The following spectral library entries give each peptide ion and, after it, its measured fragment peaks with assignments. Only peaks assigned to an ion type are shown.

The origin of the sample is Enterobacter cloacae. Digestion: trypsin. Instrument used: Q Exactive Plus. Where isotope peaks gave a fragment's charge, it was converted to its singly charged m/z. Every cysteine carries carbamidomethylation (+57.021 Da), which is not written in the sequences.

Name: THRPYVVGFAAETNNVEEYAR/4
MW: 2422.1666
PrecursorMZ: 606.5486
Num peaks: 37
175.119 172 y1
177.103 29 int GF-CO
186.124 36 int NV-CO
201.087 30 int AE
205.098 41 int GF
214.119 29 int NV
216.098 24 int TN
229.094 28 int NN
239.115 24 b2
246.157 41 y2
392.193 38 y3-NH3
395.217 50 b3
409.221 138 y3
538.264 297 y4
649.295 126 y5-H2O
655.331 36 b5
667.306 999 y5
706.365 45 b13-H2O^2
706.859 57 b13-NH3^2
715.364 129 b13^2
754.401 334 b6
766.372 249 y6
853.474 149 b7
880.417 144 y7
910.491 448 b8
977.435 24 y8-NH3
994.463 30 y8
995.466 32 y8 M+1
1029.568 162 a9
1057.560 541 b9
1078.481 25 y9-NH3
1095.510 34 y9
1128.598 671 b10
1199.634 314 b11
1328.674 247 b12
1543.781 85 b14
1657.819 107 b15
Certainty: 0.99